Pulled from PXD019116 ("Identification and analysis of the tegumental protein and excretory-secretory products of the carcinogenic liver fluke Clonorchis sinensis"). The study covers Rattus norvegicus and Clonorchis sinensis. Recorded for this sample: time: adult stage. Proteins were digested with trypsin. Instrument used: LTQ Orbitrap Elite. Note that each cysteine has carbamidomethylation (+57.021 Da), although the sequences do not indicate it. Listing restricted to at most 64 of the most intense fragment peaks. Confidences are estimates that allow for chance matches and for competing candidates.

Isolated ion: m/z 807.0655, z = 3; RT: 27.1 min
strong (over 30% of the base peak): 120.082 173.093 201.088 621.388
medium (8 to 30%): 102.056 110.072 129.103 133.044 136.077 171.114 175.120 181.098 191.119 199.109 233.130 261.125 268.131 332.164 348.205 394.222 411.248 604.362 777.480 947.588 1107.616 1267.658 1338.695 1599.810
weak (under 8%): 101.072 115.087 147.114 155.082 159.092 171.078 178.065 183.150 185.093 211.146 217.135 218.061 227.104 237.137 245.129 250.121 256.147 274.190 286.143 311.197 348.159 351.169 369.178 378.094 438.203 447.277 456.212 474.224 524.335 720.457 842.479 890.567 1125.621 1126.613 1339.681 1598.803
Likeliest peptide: AEFPTSTSPYACCGLGVPLHVR
Estimated probability: 99%
Also possible: none
Modified residues: only the fixed ones
Share of listed intensity explained: 85%
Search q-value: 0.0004
Species: Clonorchis sinensis
Order not fixed by the main ion series: A1-E2, P4-S8, P9-Y10
Fragment assignments: E immonium at 102.056, H immonium at 110.072, F immonium at 120.082, C(cam) immonium at 133.044, Y immonium at 136.077, int. GL at 171.114, a2 at 173.093, y1 at 175.120, int. PT-H2O at 181.098, int. PL-CO at 183.150, int. SP at 185.093, int. PT at 199.109, b2 at 201.088, int. PL at 211.146, int. FP-CO at 217.135, int. CG at 218.061, int. PY-CO at 233.130, int. HV at 237.137, int. FP at 245.129, int. PY at 261.125, int. PTS-H2O at 268.131, y2 at 274.190, int. PTS at 286.143, y5^2 at 311.197, int. PYA at 332.164, b3 at 348.159, int. PLH at 348.205, int. CCG at 378.094, y3-NH3 at 394.222, y3 at 411.248, int. VPLH at 447.277, int. PTSTS at 474.224, y4 at 524.335, y5-NH3 at 604.362, y5 at 621.388, y6 at 720.457, y7 at 777.480, y8 at 890.567, y9 at 947.588, y10 at 1107.616, y11 at 1267.658, y12 at 1338.695, y14 at 1598.803, y14 M+1 at 1599.810